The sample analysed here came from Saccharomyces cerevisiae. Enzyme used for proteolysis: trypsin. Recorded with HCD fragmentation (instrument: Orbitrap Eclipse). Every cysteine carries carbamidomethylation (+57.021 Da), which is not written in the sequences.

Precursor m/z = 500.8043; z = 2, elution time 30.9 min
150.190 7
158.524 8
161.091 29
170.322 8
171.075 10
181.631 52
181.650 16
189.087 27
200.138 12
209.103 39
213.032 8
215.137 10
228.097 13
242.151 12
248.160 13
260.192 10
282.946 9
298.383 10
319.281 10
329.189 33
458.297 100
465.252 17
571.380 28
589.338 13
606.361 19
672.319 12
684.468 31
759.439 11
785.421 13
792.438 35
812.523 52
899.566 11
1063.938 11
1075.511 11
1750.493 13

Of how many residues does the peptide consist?
Peptide length = 10 residues.

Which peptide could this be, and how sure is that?
TSGALIPLTK (99%)

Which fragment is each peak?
[(161.091, "a2"), (171.075, "b2-H2O"), (189.087, "b2"), (215.137, "int(LT)"), (228.097, "b3-H2O"), (242.151, "int(GAL)"), (248.160, "y2"), (458.297, "y4"), (571.380, "y5"), (684.468, "y6"), (812.523, "y8")]

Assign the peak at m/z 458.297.
Peak at m/z 458.297, assigned y4: the last 4 residues (PLTK), charge 1+.

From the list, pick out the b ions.
b2.

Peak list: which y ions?
y2, y4, y5, y6 and y8.

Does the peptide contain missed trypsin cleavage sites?
None.